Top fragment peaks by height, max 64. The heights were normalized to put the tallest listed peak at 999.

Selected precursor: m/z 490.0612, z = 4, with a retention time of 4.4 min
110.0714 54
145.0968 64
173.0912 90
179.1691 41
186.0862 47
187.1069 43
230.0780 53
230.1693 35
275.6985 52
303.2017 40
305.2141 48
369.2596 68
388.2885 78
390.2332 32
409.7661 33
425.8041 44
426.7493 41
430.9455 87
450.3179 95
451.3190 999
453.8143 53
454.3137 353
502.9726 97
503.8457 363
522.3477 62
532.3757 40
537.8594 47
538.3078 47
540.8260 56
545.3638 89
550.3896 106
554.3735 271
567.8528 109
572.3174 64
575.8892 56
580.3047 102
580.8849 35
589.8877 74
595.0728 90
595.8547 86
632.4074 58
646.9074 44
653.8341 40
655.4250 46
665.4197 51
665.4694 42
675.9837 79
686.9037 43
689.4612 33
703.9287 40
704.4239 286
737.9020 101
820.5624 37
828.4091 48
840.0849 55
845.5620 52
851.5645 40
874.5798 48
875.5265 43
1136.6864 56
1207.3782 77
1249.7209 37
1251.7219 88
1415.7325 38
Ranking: {"[TMTpro]-K[TMTpro]LGVTANDVK[TMTpro]": "very high"}
Modified residues: a TMTpro tag on the N-terminus, a TMTpro tag on K1 and a TMTpro tag on K10
Monoisotopic mass: 1956.2189 Da
Share of listed intensity explained: 56%
Protein's organism: Homo sapiens
Measured neutral mass: 1956.216 Da
Peptide ends: one end was not made by the enzyme
Fragment annotation: 145.10 -> TA-CO internal; 173.09 -> TA internal; 186.09 -> AN internal; 230.08 -> ND internal; 275.70 -> y2 2+; 305.21 -> whole tag; 369.26 -> b1 2+; 390.23 -> y4 2+; 425.80 -> b2 2+; 451.32 -> y1; 454.31 -> b3 2+; 503.85 -> b4 2+; 532.38 -> y2-H2O; 545.36 -> b5-H2O 2+; 550.39 -> y2; 554.37 -> b5 2+; 580.88 -> b6-H2O 2+; 589.89 -> b6 2+; 646.91 -> b7 2+; 665.42 -> y3; 704.42 -> b8 2+

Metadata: The biological source of the sample is Homo sapiens. Recorded for this sample: run type: fraction series; material: spinal cord tissue; extract: high-pH reversed-phase peptide fraction; fraction: 24. Protease: trypsin. Acquired on Orbitrap Astral with HCD.